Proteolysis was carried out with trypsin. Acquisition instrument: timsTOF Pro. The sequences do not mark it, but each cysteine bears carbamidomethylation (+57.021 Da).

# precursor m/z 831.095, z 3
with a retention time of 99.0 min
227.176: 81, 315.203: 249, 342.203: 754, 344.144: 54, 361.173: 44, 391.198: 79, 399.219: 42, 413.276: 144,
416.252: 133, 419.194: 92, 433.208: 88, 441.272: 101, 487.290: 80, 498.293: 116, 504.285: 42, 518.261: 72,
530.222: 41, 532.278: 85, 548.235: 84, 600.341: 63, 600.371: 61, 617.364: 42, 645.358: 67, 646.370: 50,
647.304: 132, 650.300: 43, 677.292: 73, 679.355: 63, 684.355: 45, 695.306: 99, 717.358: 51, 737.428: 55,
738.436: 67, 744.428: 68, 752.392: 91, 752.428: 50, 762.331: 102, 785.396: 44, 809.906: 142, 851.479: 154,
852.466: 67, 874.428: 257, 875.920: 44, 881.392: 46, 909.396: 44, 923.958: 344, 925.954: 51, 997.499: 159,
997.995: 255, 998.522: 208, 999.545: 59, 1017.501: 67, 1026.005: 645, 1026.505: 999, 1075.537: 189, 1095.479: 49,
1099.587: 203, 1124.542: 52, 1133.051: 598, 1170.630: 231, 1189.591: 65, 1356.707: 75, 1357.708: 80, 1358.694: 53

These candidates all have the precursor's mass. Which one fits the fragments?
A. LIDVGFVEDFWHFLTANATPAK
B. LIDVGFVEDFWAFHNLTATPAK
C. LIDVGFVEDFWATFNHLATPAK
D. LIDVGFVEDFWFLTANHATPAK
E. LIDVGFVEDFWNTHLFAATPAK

Selected: C, LIDVGFVEDFWATFNHLATPAK.

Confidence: 99%
Peak annotations:
| m/z | ion |
|---|---|
| 227.176 | b2 |
| 315.203 | y3 |
| 342.203 | b3 |
| 344.144 | internal-VED |
| 399.219 | y4-NH3 |
| 413.276 | a4 |
| 416.252 | y4 |
| 419.194 | internal-DVGF |
| 433.208 | internal-GFVE |
| 441.272 | b4 |
| 487.290 | y5 |
| 498.293 | b5 |
| 600.371 | y6 |
| 617.364 | a6 |
| 645.358 | b6 |
| 717.358 | y19^3+ |
| 737.428 | y7 |
| 744.428 | b7 |
| 752.392 | y13^2+ |
| 809.906 | y14^2+ |
| 851.479 | y8 |
| 874.428 | y15^2+ |
| 923.958 | y16^2+ |
| 997.499 | y17^2+ |
| 997.995 | y17^2+ 13C |
| 1017.501 | y18-NH3^2+ |
| 1026.005 | y18^2+ |
| 1026.505 | y18^2+ 13C |
| 1075.537 | y19^2+ |
| 1099.587 | y10 |
| 1124.542 | y20-NH3^2+ |
| 1133.051 | y20^2+ |
| 1170.630 | y11 |
| 1189.591 | y21^2+ |
| 1356.707 | y12 |
| 1357.708 | y12 13C |